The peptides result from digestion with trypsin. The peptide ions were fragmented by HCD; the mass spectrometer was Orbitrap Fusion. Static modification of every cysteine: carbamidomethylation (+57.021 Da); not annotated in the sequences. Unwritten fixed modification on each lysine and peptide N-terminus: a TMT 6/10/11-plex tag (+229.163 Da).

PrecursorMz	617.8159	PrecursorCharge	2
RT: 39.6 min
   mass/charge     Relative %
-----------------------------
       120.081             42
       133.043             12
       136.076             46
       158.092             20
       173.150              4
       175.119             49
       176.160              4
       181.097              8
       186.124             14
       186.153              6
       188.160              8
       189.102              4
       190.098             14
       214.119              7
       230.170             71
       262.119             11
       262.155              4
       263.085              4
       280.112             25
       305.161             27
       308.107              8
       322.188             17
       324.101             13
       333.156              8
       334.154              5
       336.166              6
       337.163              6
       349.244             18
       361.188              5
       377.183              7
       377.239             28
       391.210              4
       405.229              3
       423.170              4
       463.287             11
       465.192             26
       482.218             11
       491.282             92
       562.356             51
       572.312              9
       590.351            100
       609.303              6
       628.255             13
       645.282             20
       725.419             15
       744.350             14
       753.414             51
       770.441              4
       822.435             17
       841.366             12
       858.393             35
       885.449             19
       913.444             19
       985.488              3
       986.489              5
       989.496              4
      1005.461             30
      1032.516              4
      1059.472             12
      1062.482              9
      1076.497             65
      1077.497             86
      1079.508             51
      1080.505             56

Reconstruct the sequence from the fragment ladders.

The precursor, m/z 617.8159 with charge state 2+, has neutral mass 1233.617 Da.

y ladder, read from the C-terminal end, beginning with water plus a proton (19.018):
y1 175.119: +156.101 = R
y2 322.188: +147.069 = F
y3 482.218: +160.030 = C(+57.02)
y4 645.282: +163.064 = Y
y5 744.350: +99.068 = V
y6 858.393: +114.043 = N
From the last y ion to the whole peptide (MH+): 376.23 = F with the terminal +229.16

Beginning at a proton (1.007), read the b ions from the N-terminus:
b1 377.239: +376.232 = F with the terminal +229.16
b2 491.282: +114.043 = N
b3 590.351: +99.069 = V
b4 753.414: +163.063 = Y
b5 913.444: +160.030 = C(+57.02)
Between the last b ion and the whole peptide (MH+ - H2O): 303.17 = maybe F + R; order not shown

Sequence matched: FNVYCFR (theoretical mass 1233.617 Da).

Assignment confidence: 99%
Identified fragments:
mz,ion
590.351,b3
491.282,b2
230.170,intact tag
753.414,b4
562.356,a3
175.119,y1
136.076,Y immonium
120.081,F immonium
858.393,y6
377.239,b1
305.161,y2-NH3
465.192,y3-NH3
280.112,CF-CO internal
645.282,y4
158.092,y1-NH3
885.449,a5
913.444,b5
349.244,a1
322.188,y2
725.419,a4
186.124,NV-CO internal
744.350,y5
324.101,YC internal
628.255,y4-NH3
133.043,C(cam) immonium
841.366,y6-NH3
482.218,y3
463.287,a2
308.107,CF internal
377.183,NVY internal
214.119,NV internal
609.303,precursor-NH3++
423.170,VYC internal